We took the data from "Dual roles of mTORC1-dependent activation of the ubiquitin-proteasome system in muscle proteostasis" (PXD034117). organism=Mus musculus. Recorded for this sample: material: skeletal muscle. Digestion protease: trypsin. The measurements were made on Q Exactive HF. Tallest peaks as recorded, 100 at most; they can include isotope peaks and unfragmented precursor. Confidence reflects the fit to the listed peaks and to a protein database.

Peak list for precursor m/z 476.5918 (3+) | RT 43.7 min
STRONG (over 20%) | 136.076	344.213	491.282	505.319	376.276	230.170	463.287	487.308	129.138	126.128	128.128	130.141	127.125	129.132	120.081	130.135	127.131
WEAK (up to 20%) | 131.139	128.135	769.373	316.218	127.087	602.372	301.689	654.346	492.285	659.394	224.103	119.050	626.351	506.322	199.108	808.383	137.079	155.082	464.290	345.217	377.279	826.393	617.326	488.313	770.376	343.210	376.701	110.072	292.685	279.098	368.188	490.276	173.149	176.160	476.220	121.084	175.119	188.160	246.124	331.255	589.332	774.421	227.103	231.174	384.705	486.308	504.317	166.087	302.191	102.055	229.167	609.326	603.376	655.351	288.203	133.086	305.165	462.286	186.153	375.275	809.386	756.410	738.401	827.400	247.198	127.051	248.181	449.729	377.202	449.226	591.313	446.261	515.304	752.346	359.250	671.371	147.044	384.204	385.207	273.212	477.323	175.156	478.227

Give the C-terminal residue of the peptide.
That is lysine (K).

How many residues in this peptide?
Residue count: 8.

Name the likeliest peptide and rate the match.
[+229.1629]-NFYDGPEK[+229.1629] (very high)

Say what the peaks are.
- 376.276: y1
- 505.319: y2
- 602.372: y3
- 301.689: y3^2
- 659.394: y4
- 774.421: y5
- 344.213: b1
- 491.282: b2
- 654.346: b3
- 769.373: b4
- 826.393: b5
- 359.250: y1-17
- 487.308: y2-18
- 292.685: y3-18^2
- 756.410: y5-18
- 752.346: b4-17
- 808.383: b5-18
- 316.218: a1
- 463.287: a2
- 626.351: a3
- 127.087: internal-GP-28
- 155.082: internal-GP
- 199.108: internal-PE-28
- 227.103: internal-PE
- 279.098: internal-YD
- 102.055: E immonium
- 120.081: F immonium
- 136.076: Y immonium
- 230.170: tag ion
- 126.128: reporter
- 127.125: reporter
- 127.131: reporter
- 128.128: reporter
- 128.135: reporter
- 129.132: reporter
- 129.138: reporter
- 130.135: reporter
- 130.141: reporter
- 131.139: reporter
- 121.084: F immonium isotope
- 137.079: Y immonium isotope
- 231.174: tag ion isotope
- 302.191: y3^2 isotope
- 345.217: b1 isotope
- 377.279: y1 isotope
- 464.290: a2 isotope
- 488.313: y2-18 isotope
- 492.285: b2 isotope
- 506.322: y2 isotope
- 603.376: y3 isotope
- 655.351: b3 isotope
- 770.376: b4 isotope
- 809.386: b5-18 isotope
- 827.400: b5 isotope